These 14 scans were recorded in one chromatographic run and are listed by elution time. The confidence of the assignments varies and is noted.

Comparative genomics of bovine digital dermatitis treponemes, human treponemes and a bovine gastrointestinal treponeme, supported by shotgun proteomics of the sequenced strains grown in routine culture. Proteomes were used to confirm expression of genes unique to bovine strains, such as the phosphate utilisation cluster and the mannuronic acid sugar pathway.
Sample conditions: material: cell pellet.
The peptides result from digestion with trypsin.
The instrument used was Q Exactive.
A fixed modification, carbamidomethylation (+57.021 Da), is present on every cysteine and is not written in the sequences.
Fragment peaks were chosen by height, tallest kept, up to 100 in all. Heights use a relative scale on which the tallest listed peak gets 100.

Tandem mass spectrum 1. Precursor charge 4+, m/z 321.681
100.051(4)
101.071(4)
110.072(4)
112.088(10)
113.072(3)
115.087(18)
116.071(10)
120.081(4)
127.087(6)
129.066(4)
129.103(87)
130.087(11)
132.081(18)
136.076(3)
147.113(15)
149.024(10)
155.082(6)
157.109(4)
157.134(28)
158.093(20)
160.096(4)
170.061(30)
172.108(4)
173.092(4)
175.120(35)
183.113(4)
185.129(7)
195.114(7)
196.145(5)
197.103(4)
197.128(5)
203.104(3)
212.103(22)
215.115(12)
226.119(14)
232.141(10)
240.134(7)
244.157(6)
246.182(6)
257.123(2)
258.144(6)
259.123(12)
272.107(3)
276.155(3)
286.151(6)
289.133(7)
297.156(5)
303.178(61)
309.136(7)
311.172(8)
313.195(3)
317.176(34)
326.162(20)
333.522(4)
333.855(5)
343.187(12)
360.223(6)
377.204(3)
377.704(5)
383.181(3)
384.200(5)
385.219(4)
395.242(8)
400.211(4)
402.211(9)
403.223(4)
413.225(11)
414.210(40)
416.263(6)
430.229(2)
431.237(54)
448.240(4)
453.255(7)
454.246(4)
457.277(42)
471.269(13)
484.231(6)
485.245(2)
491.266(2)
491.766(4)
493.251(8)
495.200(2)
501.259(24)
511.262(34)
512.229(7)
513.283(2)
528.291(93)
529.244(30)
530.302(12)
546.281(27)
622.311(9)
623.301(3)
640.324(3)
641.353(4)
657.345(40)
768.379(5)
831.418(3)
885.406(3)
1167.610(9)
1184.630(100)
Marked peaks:
y1 175.120
y2 232.141
y3 303.178
y4 431.237
y5 528.291
y9+++ 333.522
y10 1184.630
b2 286.151
b8++ 491.266
y1-H2O 157.109
y1-NH3 158.093
y2-NH3 215.115
y4-H2O 413.225
y4-NH3 414.210
y5-NH3 511.262
y10-NH3 1167.610
precursor-H2O++++ 317.176
internal AG 129.066
internal PQ 226.119
internal EK-H2O 240.134
internal QAG 257.123
internal EK 258.144
internal PQA 297.156
internal WR 343.187
internal WRG 400.211
internal RGEK 471.269
imm(Q) 101.071
imm(R-NH3) 112.088
ID: VWRGEKPQAGR - high
Modified residues: none | Share of listed intensity explained: 46%

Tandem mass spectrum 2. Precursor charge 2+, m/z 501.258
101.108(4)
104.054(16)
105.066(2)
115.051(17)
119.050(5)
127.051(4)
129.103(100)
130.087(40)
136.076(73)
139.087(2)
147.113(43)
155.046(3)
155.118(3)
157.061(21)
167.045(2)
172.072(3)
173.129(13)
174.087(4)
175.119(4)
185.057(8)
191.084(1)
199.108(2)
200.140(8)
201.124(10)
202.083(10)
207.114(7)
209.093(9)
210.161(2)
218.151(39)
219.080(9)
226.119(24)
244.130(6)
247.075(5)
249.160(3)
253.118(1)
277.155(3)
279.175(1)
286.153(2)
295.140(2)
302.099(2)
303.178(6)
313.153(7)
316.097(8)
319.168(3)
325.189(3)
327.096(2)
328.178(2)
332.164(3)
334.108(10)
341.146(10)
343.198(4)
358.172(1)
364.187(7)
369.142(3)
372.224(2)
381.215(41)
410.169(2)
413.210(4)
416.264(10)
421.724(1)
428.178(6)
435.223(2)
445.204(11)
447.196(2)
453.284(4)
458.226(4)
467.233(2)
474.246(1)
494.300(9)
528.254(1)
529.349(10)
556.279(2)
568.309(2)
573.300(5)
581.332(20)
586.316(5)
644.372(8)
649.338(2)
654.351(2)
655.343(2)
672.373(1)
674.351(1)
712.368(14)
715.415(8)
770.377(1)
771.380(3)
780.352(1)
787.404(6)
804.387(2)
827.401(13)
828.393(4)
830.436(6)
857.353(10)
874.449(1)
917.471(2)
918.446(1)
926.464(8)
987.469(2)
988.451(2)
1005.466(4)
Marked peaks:
y1 175.119
y3 303.178
y4 416.264
y5 529.349
y7 715.415
y8 830.436
b2 172.072
b8 770.377
b9 827.401
y3-NH3 286.153
y9-H2O 926.464
b2-NH3 155.046
b4-NH3 327.096
ID: GNDGEIIAGR - fairly high
Modified residues: none | Share of listed intensity explained: 9%
Likely interfering peptide: SNKDKVDMSIYAK/3 at m/z 500.26, with y1 147.113, b2 202.083, y2 218.151, y3 381.215, b4 445.204, y4 494.300, b5 573.300, y5 581.332, b6 672.373, b7 787.404, b8 918.446, b9 1005.466

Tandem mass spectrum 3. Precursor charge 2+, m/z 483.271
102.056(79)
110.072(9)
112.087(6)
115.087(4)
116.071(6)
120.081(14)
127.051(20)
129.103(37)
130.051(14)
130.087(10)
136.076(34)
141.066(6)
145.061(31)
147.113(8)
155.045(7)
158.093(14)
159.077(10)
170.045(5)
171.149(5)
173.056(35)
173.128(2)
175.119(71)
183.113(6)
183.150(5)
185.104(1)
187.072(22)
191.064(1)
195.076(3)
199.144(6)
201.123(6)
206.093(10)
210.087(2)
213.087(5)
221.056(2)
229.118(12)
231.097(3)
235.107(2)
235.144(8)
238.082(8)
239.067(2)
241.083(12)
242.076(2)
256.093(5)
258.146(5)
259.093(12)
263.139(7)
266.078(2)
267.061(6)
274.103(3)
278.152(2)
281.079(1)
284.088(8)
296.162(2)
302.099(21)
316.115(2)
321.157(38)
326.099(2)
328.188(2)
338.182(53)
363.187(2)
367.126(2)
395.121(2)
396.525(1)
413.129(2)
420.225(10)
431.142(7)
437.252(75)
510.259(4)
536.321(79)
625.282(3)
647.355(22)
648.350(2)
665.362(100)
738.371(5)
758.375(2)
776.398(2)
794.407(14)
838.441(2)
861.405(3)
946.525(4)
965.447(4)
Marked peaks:
y1 147.113
y3 363.187
y4 510.259
y5 625.282
y6 738.371
y1-H2O 129.103
y1-NH3 130.087
y2-H2O 258.146
imm(E) 102.056
imm(F) 120.081
ID: KVLDFSEK - fairly high
Modified residues: none | Share of listed intensity explained: 16%
Likely interfering peptide: DGEEVVYR/2 at m/z 483.73, with b2 173.056, y1 175.119, b3 302.099, y2 338.182, b4 431.142, y3 437.252, y4 536.321, y5 665.362, y6 794.407

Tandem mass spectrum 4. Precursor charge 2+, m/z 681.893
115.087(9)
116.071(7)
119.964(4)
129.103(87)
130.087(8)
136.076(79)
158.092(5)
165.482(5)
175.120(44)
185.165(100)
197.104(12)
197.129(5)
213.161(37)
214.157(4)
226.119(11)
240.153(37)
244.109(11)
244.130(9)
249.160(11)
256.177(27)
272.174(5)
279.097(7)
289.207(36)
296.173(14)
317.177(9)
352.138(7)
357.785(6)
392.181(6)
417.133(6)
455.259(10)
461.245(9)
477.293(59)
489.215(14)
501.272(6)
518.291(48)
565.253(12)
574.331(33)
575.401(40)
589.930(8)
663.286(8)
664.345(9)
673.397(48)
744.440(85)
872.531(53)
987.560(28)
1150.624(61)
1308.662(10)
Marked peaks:
y1 175.120
y4 461.245
y5 574.331
y6 673.397
y7 744.440
y8 872.531
y9 987.560
y10 1150.624
b2 213.161
y1-NH3 158.092
a2 185.165
internal DK 244.130
internal YD 279.097
internal IYD 392.181
imm(Y) 136.076
ID: VIYDKAVLNTAR - high
Modified residues: none | Share of listed intensity explained: 53%

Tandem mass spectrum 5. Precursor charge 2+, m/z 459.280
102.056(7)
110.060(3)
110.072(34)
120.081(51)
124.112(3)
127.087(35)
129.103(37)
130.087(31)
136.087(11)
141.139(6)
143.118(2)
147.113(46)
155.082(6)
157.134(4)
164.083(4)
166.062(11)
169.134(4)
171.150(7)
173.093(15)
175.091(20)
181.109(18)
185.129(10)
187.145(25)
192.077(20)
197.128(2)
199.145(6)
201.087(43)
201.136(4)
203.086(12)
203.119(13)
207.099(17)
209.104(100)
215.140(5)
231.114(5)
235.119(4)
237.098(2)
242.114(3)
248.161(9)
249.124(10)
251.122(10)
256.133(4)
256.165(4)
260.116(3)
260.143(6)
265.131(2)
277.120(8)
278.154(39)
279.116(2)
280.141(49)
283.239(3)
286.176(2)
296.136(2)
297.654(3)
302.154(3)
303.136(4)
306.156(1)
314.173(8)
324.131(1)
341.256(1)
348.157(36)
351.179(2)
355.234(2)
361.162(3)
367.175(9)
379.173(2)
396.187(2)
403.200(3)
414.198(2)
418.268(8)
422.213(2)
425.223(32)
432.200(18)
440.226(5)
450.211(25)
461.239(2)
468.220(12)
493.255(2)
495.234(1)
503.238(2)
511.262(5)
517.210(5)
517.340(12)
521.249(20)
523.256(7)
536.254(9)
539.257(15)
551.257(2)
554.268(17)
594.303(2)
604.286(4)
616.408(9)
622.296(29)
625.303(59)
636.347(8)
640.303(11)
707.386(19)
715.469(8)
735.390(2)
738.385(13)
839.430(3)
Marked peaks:
y1 147.113
y2 248.161
y4 418.268
y5 517.340
y6 616.408
y7 715.469
b2 203.086
b3 302.154
y1-H2O 129.103
y1-NH3 130.087
a2 175.091
ID: AMVVVGLTK - fairly high
Modified residues: none | Share of listed intensity explained: 16%
Likely interfering peptide: AHASTATIAEFMK/3 at m/z 459.90, with b2 209.104, y2 278.154, b3 280.141, b4 367.175, y3 425.223, b5 468.220, b6 539.257, y4 554.268, y5 625.303, b7 640.303, y6 738.385

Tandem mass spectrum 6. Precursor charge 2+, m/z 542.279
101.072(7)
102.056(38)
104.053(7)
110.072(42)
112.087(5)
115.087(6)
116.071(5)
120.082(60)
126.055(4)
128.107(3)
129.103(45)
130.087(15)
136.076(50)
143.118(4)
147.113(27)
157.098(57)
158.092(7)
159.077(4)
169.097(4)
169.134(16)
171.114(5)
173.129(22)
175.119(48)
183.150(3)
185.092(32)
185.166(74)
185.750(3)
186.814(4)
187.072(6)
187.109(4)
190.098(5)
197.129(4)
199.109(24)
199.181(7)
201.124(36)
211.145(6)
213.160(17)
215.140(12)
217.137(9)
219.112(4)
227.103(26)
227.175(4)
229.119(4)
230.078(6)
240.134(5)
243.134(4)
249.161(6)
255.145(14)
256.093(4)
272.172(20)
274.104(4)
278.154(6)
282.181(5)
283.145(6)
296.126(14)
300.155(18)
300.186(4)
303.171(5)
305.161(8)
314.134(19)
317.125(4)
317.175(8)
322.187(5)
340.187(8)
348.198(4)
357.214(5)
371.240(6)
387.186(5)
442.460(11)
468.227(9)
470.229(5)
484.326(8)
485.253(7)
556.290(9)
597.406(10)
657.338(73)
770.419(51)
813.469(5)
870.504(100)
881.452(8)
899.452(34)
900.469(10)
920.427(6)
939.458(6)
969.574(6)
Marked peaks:
y1 175.119
y2 322.187
y3 485.253
y4 556.290
y5 657.338
y6 770.419
y7 899.452
b2 185.092
b3 314.134
y1-NH3 158.092
y2-NH3 305.161
y3-NH3 468.227
y7-H2O 881.452
b3-H2O 296.126
a2 157.098
internal PEL 340.187
imm(E) 102.056
imm(R-NH3) 112.087
imm(F) 120.082
imm(Y) 136.076
ID: SPELTAYFR - high
Modified residues: none | Share of listed intensity explained: 41%
Likely interfering peptide: LVGSELLVPR/2 at m/z 541.83, with b2 213.160, y2 272.172, b4 357.214, y3 371.240, y4 484.326, y5 597.406, y8 870.504, y9 969.574

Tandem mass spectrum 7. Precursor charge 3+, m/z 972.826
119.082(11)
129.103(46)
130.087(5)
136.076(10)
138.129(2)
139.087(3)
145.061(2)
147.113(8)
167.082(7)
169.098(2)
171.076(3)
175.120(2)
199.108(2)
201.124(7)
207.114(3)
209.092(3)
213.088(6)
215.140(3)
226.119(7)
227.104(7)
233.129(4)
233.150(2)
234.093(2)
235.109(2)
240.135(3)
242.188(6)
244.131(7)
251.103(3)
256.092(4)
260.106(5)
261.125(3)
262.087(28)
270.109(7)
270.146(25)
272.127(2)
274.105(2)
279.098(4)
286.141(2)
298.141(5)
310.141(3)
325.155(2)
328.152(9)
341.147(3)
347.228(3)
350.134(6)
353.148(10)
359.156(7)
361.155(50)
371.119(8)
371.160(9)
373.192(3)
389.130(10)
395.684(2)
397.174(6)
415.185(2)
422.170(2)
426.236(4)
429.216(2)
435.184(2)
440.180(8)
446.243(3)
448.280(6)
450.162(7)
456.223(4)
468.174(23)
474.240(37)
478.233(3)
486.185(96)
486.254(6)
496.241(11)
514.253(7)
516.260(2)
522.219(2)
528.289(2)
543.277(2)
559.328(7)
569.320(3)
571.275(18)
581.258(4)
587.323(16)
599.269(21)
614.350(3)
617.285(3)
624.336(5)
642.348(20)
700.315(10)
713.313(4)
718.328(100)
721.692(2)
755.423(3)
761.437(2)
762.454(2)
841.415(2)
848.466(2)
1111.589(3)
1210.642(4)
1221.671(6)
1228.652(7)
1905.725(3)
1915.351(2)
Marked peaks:
y1 147.113
y3 347.228
y4 448.280
y7 761.437
y8 848.466
y11 1221.671
b2 244.131
b3 359.156
b4 522.219
y1-H2O 129.103
y1-NH3 130.087
y2-H2O 242.188
b2-H2O 226.119
b2-NH3 227.104
b3-H2O 341.147
b3-H2O++ 171.076
imm(Y) 136.076
ID: DKDYAYVKPAEKGDDPYISAIETSIK - fairly high
Modified residues: none | Share of listed intensity explained: 15%

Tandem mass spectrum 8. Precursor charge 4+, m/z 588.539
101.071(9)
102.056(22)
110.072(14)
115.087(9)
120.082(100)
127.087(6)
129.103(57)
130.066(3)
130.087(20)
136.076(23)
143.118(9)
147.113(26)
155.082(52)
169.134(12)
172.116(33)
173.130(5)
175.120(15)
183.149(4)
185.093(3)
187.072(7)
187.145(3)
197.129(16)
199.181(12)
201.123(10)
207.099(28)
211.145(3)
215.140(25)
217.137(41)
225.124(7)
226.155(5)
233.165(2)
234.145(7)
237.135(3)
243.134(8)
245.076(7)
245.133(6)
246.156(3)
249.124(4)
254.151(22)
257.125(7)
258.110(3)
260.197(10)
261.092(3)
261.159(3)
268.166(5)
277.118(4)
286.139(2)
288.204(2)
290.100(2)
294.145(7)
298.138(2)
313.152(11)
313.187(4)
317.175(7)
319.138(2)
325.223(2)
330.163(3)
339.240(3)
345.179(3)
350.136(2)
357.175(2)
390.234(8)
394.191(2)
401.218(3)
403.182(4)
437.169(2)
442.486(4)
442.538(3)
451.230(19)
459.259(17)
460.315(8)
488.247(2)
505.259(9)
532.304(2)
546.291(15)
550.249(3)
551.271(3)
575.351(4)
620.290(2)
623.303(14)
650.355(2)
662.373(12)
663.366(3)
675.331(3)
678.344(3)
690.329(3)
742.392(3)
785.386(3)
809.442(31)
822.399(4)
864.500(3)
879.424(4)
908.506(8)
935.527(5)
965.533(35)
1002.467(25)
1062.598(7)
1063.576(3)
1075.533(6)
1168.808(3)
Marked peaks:
y1 147.113
y2 234.145
y4 459.259
y5 546.291
y6 675.331
y7 822.399
b6 742.392
b8 1002.467
b9++ 551.271
y1-H2O 129.103
y1-NH3 130.087
y3-NH3 345.179
y7-NH3++ 403.182
internal VAD 286.139
internal SPQ 313.152
imm(Q) 101.071
imm(E) 102.056
imm(H) 110.072
imm(F) 120.082
ID: KFHVTEMEVADEIFESPQSK - fairly high
Modified residues: none | Share of listed intensity explained: 34%
Likely interfering peptide: IPGVFSDSLIK/2 at m/z 588.34, with b2 211.145, y2 260.197, b3 268.166, y4 460.315, y6 662.373, y7 809.442, y8 908.506, y9 965.533

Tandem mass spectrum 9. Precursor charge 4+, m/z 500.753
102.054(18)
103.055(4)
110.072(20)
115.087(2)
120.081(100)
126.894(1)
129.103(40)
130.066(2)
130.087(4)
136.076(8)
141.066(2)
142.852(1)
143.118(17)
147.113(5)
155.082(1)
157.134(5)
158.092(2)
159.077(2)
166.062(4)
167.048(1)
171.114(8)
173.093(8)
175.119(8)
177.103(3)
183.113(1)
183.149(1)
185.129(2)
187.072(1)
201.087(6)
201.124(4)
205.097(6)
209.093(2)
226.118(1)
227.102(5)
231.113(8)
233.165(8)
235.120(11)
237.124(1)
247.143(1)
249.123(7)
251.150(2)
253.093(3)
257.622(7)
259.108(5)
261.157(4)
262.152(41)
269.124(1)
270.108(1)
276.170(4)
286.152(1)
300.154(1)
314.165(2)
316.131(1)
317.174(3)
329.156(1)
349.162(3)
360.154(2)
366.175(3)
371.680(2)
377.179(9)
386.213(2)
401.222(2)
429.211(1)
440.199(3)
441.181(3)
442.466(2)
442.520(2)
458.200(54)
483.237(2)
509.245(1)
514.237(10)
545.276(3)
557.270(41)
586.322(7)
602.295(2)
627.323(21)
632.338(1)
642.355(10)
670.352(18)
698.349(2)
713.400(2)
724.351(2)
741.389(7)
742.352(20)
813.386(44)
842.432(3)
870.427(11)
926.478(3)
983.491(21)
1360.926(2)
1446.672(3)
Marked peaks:
y1 175.119
y2 262.152
y3 377.179
y4 514.237
y4++ 257.622
y5 627.323
y5++ 314.165
y6 742.352
y6++ 371.680
y7 813.386
y8 926.478
y9 983.491
b2 286.152
b4 458.200
b5 557.270
b6 670.352
b7 741.389
b8 870.427
y1-NH3 158.092
y3-NH3 360.154
b2-NH3 269.124
a1 102.054
a6 642.355
a7 713.400
internal GL-CO 143.118
internal LA-CO 157.134
internal AD-CO 159.077
internal GL 171.114
internal AE-CO 173.093
internal FG-CO 177.103
internal LA 185.129
internal AD 187.072
internal AE 201.087
internal FG 205.097
internal LH 251.150
internal HD 253.093
internal LAD 300.154
internal RGD 329.156
internal DLH 366.175
imm(H) 110.072
imm(F) 120.081
ID: ERGDVLAEFGLADLHDSR - high
Modified residues: none | Share of listed intensity explained: 74%

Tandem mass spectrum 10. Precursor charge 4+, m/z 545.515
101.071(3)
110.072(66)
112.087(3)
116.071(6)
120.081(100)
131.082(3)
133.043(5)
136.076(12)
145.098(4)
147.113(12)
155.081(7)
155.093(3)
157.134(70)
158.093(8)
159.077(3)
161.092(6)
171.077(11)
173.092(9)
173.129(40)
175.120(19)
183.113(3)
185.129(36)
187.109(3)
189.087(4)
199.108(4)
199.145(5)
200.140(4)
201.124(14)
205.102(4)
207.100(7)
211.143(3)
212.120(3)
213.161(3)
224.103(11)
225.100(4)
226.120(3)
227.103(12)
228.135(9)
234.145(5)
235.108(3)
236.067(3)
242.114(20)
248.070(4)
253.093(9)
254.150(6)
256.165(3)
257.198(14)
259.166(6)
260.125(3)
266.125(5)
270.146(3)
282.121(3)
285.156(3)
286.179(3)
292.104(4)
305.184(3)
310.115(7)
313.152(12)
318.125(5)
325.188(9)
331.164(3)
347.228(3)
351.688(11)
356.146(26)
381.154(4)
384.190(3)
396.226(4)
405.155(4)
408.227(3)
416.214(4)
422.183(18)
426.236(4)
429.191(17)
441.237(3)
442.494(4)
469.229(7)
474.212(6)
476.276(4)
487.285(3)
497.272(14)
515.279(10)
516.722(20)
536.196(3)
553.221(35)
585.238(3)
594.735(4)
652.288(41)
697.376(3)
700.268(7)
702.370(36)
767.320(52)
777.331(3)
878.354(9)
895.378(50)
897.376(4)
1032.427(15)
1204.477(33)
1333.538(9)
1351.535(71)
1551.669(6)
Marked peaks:
y1 175.120
y3 422.183
y4 553.221
y5 652.288
y6 767.320
y7 895.378
y8 1032.427
y8++ 516.722
y10 1204.477
y11 1351.535
y13 1551.669
b2 185.129
b3 256.165
b6 515.279
y1-NH3 158.093
y2-NH3 318.125
y3-NH3 405.155
y4-NH3 536.196
y7-NH3 878.354
y11-H2O 1333.538
b5-H2O 426.236
b6-H2O 497.272
b8-H2O 697.376
a2 157.134
a6 487.285
internal SA-CO 131.082
internal AT-CO 145.098
internal AT-H2O 155.081
internal SA 159.077
internal TS-CO 161.092
internal TS-H2O 171.077
internal AT 173.092
internal LS-CO 173.129
internal LS-H2O 183.113
internal TS 189.087
internal LS 201.124
internal DH-CO 225.100
internal ATS-H2O 242.114
internal SC 248.070
internal DH 253.093
internal ATS 260.125
internal HQ 266.125
internal LAT 286.179
internal GDH 310.115
internal ATSA 331.164
internal DHQ 381.154
imm(Q) 101.071
imm(H) 110.072
imm(R-NH3) 112.087
imm(F) 120.081
imm(C(cam)) 133.043
ID: ALATSALSIFGDHQDVMSCR - high
Modified residues: only the fixed ones | Share of listed intensity explained: 73%

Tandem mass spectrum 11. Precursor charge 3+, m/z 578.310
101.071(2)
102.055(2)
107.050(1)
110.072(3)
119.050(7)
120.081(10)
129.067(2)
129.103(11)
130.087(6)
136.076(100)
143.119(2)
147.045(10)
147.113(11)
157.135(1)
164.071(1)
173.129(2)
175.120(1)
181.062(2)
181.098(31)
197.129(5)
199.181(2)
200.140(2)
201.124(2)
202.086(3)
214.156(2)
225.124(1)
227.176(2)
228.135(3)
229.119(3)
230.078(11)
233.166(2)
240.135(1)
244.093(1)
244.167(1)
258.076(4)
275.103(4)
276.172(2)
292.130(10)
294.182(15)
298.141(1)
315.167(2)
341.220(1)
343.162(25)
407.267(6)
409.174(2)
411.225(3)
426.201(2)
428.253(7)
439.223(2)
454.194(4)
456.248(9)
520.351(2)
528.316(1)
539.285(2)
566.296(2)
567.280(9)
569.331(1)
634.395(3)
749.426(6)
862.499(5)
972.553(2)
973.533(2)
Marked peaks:
y1 147.113
y6 528.316
b2 201.124
y1-H2O 129.103
y1-NH3 130.087
y2-H2O 200.140
a2 173.129
imm(Q) 101.071
imm(E) 102.055
imm(F) 120.081
ID: LSIALFTEDQSPAAAAK - low; or IINDLHQTFLDEFK - very low
Another sequence also explains some of the peaks.

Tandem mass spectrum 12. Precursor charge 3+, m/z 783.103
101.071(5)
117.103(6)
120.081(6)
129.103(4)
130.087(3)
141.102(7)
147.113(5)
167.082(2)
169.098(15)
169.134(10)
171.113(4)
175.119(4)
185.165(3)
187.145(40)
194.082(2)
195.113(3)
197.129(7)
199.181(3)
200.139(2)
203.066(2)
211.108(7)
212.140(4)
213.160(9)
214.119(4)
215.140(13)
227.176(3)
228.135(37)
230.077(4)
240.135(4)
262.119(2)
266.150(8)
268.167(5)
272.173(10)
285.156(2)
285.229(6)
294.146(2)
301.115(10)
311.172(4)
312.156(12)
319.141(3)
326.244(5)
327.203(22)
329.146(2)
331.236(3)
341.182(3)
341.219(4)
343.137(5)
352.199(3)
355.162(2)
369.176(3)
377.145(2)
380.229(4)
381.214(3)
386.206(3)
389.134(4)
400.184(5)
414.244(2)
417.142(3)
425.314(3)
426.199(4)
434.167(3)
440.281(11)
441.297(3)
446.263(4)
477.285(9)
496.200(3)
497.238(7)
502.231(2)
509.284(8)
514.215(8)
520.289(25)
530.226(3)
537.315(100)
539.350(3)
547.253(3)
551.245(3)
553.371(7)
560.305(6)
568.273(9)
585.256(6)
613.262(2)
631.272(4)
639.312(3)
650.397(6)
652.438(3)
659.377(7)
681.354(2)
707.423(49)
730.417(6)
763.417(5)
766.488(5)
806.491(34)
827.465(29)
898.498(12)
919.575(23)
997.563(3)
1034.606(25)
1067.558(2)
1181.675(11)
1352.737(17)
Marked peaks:
y1 147.113
y3 331.236
y4 446.263
y5 560.305
y6 659.377
y7 730.417
y8 827.465
y9 898.498
y10 997.563
b2 228.135
b3 327.203
b4 440.281
b5 553.371
b6 652.438
b7 766.488
y1-H2O 129.103
y1-NH3 130.087
b2-NH3 211.108
a2 200.139
internal APA 240.135
internal VAP 268.167
internal AVN 285.156
internal NDA 301.115
internal VNP 311.172
internal PVD 312.156
internal VLI 326.244
internal VND 329.146
internal QVL 341.219
internal DSDA 389.134
internal AVND 400.184
internal VLIV 425.314
internal NPVD 426.199
internal PAVND 497.238
internal PVDSD 514.215
internal PAVNDA 568.273
internal PVDSDA 585.256
imm(Q) 101.071
ID: VQVLIVNPVDSDAVAPAVNDAIK - high
Modified residues: none | Share of listed intensity explained: 33%
Likely interfering peptide: TLGNFDLVGIPPAPR/2 at m/z 783.94, with y1 175.119, b2 215.140, y2 272.173, b4 386.206, y5 537.315, y6 650.397, y7 707.423, y8 806.491, y9 919.575, y10 1034.606, y11 1181.675, y13 1352.737

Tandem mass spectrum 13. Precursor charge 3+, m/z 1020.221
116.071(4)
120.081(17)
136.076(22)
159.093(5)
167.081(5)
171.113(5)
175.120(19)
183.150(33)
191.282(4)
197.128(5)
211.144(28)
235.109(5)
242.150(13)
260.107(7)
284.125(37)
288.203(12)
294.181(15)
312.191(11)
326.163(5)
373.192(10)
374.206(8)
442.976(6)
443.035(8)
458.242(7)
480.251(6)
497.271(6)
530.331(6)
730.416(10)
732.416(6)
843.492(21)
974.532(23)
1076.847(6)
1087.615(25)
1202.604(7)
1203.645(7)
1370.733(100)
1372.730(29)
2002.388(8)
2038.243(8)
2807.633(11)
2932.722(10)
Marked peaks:
y1 175.120
y2 288.203
y4 530.331
y6 730.416
y7 843.492
y8 974.532
y9 1087.615
y12 1370.733
b2 171.113
b3 242.150
b4 373.192
internal PI-CO 183.150
internal VP 197.128
internal PI 211.144
internal SF 235.109
internal GAM 260.107
internal PAD 284.125
internal PLT-H2O 294.181
internal PLT 312.191
internal PIY 374.206
internal PLTAN 497.271
imm(F) 120.081
imm(Y) 136.076
ID: IGAMLSFVPIYPLTANPADIMLAEELIR - fairly high
Modified residues: none | Share of listed intensity explained: 75%

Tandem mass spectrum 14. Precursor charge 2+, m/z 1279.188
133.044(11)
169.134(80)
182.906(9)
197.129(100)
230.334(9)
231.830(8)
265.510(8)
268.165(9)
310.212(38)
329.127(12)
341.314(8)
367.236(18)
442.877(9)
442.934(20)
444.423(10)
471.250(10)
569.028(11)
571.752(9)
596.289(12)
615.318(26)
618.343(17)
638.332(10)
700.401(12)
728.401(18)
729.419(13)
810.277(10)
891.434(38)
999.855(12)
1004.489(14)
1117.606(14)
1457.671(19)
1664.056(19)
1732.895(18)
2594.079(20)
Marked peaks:
y6 618.343
y9 891.434
y11 1117.606
b3 268.165
b4 367.236
imm(C(cam)) 133.044
ID: GIPVICSVPDFLAALIGTDTLEAGK - low